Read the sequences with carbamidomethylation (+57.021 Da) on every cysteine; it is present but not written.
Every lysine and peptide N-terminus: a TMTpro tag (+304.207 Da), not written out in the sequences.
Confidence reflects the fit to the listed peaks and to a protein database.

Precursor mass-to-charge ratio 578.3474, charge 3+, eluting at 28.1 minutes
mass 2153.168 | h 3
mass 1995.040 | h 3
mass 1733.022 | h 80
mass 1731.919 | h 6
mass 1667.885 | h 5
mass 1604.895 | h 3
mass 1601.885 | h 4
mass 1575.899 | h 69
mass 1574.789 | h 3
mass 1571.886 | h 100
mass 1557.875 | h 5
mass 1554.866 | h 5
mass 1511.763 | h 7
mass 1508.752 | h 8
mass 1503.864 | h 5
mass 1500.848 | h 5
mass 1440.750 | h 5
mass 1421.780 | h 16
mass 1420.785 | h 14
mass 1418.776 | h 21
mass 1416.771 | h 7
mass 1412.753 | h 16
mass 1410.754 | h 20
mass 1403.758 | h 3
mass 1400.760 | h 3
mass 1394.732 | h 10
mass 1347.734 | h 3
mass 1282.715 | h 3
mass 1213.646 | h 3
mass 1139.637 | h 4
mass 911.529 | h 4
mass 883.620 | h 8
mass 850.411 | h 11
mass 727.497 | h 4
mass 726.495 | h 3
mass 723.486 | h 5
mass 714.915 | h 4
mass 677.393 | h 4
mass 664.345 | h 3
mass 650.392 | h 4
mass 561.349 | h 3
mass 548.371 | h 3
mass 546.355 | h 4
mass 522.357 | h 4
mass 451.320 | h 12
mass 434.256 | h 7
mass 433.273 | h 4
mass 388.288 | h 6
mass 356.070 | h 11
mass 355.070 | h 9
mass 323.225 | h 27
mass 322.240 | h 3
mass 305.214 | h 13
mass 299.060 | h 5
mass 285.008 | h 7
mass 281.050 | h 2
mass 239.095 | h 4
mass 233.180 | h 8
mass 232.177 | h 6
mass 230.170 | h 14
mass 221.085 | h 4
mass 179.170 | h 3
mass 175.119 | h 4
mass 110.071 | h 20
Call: ETEADKK - 0.90
Elemental formula: C57[13C]21H132N12[15N]6O24 | Share of listed intensity explained: 21% | Backbone bonds with an ion: 4 of 6 | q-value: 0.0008 | Precursor neutral mass: 1732.020 Da | Residues whose order the peaks leave open: T2-E3, A4-D5
Annotated peaks: {"intact tag": 305.214, "b1": 434.256, "y1": 451.320, "y6^2+": 650.392, "b3": 664.345, "b5": 850.411, "y2": 883.620, "b6": 1282.715, "parent": 1733.022}

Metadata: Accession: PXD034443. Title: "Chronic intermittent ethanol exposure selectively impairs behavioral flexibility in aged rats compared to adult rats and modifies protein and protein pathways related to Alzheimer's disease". Species sampled: Rattus norvegicus. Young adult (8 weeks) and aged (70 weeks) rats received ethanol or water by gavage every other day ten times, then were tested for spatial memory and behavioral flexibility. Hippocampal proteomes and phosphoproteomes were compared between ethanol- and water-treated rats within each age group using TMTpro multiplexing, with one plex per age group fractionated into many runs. Recorded for this sample: material: hippocampus; time: aged (70 weeks old at start); tmt mix: ethanol gavage and water gavage rats; fraction: 22. Digest: trypsin. Acquisition instrument: Q Exactive HF.